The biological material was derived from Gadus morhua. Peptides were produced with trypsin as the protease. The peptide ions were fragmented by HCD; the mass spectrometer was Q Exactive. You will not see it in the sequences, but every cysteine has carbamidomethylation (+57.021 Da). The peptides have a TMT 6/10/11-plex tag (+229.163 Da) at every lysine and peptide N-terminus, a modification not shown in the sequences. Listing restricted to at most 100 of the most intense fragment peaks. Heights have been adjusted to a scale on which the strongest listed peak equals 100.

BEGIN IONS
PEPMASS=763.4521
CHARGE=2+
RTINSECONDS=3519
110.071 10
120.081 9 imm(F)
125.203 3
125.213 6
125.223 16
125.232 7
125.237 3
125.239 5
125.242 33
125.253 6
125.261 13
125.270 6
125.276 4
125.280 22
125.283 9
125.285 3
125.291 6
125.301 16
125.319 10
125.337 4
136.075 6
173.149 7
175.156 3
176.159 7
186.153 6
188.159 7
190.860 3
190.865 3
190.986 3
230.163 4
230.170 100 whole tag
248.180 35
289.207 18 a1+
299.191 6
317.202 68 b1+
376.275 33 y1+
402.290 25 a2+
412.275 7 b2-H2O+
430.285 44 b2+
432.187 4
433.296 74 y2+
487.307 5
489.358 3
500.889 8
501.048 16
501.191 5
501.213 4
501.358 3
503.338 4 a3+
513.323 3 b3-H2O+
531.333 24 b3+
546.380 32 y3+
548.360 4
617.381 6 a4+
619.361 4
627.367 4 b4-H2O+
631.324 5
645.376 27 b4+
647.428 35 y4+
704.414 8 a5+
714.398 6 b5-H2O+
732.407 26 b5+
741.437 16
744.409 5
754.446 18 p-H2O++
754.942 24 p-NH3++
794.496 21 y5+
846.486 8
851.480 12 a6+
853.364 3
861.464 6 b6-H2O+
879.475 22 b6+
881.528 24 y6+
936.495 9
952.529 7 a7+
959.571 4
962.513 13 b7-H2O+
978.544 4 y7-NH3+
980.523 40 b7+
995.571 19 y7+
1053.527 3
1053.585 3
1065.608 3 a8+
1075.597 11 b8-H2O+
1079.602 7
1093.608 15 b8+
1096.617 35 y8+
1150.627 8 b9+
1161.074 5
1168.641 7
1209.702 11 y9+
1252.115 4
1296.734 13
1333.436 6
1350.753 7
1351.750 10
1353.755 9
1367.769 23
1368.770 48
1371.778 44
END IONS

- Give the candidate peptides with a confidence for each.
  1. SITNSFTIGK - almost certain

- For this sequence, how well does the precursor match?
  From the calculated m/z, 763.4531, an error of -1.4 ppm follows.